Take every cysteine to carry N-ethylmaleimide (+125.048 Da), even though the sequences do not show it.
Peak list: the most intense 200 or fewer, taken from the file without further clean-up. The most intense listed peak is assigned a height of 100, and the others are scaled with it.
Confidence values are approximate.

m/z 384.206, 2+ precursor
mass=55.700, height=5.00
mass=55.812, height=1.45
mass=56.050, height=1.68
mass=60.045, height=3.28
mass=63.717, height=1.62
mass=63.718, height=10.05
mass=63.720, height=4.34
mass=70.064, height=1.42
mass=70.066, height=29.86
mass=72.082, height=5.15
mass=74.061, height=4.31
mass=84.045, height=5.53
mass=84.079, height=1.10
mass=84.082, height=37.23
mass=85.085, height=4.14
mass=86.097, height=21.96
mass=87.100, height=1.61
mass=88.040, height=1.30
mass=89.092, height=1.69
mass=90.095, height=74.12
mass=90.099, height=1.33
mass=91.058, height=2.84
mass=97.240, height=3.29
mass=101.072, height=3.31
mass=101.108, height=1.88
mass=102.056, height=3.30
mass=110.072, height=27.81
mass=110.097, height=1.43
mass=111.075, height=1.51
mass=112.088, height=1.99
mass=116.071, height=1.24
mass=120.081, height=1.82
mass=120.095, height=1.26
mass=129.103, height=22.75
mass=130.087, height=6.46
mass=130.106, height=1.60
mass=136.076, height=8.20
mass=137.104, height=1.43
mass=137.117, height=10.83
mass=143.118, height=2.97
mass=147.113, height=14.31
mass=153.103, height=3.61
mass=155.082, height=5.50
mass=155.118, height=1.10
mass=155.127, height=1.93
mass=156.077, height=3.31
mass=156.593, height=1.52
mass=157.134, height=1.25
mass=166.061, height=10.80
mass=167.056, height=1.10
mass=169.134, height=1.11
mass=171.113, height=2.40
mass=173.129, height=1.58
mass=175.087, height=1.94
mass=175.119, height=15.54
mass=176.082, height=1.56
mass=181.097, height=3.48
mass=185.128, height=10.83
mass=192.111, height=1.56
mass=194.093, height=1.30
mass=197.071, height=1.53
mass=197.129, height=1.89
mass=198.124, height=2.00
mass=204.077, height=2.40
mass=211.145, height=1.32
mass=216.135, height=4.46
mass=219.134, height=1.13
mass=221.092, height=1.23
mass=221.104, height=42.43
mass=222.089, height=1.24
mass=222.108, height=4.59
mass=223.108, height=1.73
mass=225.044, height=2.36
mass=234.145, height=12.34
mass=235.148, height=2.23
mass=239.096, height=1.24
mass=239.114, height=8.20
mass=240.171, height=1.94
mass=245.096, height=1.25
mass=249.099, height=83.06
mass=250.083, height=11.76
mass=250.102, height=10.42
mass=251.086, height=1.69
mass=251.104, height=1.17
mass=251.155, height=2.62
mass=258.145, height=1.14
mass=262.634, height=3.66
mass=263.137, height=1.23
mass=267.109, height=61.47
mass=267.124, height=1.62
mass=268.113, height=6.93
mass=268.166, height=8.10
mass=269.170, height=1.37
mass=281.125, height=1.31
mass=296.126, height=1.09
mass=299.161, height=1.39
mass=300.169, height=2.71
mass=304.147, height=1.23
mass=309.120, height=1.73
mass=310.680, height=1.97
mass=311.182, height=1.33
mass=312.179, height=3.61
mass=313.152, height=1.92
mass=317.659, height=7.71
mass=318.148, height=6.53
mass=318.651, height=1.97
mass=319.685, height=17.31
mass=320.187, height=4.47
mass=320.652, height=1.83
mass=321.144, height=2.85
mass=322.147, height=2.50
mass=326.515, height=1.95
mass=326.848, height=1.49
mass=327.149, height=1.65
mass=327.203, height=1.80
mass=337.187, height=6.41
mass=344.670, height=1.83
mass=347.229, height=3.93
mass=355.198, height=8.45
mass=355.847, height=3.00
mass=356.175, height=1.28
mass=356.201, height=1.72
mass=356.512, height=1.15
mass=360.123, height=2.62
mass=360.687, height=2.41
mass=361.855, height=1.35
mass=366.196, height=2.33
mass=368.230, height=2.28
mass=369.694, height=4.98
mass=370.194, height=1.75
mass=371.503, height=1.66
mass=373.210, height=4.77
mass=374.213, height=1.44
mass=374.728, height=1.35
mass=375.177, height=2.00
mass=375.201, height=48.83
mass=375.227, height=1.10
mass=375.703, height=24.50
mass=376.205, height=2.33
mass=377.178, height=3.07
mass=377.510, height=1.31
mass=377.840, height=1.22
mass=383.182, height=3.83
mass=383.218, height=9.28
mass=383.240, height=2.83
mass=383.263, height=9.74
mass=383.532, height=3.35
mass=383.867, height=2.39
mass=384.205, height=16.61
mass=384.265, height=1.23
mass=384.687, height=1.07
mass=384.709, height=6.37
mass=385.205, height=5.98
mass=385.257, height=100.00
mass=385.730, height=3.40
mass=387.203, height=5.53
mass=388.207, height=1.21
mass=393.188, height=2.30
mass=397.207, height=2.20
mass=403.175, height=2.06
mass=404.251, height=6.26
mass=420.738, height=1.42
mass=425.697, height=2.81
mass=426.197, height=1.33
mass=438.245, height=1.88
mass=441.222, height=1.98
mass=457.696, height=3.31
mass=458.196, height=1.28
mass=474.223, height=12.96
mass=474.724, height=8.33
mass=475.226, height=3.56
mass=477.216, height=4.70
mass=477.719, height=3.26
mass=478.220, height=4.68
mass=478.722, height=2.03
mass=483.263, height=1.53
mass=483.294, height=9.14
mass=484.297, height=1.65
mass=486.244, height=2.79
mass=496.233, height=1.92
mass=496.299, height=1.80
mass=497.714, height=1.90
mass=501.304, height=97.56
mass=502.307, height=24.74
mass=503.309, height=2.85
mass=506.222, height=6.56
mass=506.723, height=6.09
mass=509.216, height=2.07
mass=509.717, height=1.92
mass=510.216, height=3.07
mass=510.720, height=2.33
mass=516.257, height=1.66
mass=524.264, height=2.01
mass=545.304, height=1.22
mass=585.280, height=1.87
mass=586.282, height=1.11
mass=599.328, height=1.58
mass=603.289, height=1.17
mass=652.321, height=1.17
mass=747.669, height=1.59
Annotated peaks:
m/z 147.113: y1 +K
m/z 234.145: y2 +S
m/z 347.229: y3 +L
m/z 404.251: y4 +G
m/z 501.304: y5 +P
m/z 251.155: y5++
m/z 319.685: y6++ +H
m/z 267.109: b2 +EH
m/z 129.103: y1-H2O
m/z 130.087: y1-NH3
m/z 216.135: y2-H2O
m/z 483.294: y5-H2O
m/z 310.680: y6-H2O++
m/z 249.099: b2-H2O
m/z 403.175: b4-H2O
m/z 516.257: b5-H2O
m/z 603.289: b6-H2O
m/z 102.056: a1
m/z 239.114: a2
m/z 375.201: precursor-H2O++
m/z 384.205: precursor++
m/z 143.118: internal-GL-CO
m/z 155.082: internal-PG
m/z 171.113: internal-GL
m/z 258.145: internal-GLS
m/z 268.166: internal-PGL
m/z 355.198: internal-PGLS
m/z 60.045: imm S
m/z 70.066: imm P
m/z 84.045: imm E-H2O
m/z 84.082: imm K-NH3
m/z 86.097: imm L/I
m/z 101.108: imm K
m/z 110.072: imm H
m/z 85.085: imm K-NH3 M+1
m/z 87.100: imm L/I M+1
m/z 111.075: imm H M+1
m/z 130.106: y1-H2O M+1
m/z 235.148: y2 M+1
m/z 250.102: b2-H2O M+1
m/z 251.104: b2-H2O M+2
m/z 268.113: b2 M+1
m/z 269.170: internal-PGL M+1
m/z 311.182: y6-H2O++ M+1
m/z 320.187: y6++ M+1
m/z 356.201: internal-PGLS M+1
m/z 375.703: precursor-H2O++ M+1
m/z 376.205: precursor-H2O++ M+2
m/z 384.709: precursor++ M+1
m/z 484.297: y5-H2O M+1
m/z 502.307: y5 M+1
m/z 503.309: y5 M+2
Shortlist:
1) EHPGLSK [high]
Mods: none
Intensity explained: 51%
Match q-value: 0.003
Protein match: LD21269p (Dmel\CG7182, Q9VSI1)
Protein positions: 341-347

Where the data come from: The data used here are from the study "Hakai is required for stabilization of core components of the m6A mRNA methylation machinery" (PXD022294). The origin of the sample is Drosophila melanogaster. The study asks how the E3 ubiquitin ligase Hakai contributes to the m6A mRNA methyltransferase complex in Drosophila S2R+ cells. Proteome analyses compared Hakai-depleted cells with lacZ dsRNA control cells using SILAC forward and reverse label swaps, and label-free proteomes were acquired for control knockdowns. S2R+ cells depleted by dsRNA over 6 days, MG132 for 6 h before RIPA lysis; SILAC heavy/light lysates mixed 1:1, in-gel trypsin digestion, C18 StageTips; LC-MS/MS on Q Exactive Plus, MaxQuant quantification. Recorded for this sample: strain: S2R+; material: cells; silac mix: Hakai knockdown (heavy) vs lacZ control knockdown (light), forward. Digested with trypsin. The spectra come from Q Exactive Plus, and fragmentation was by HCD.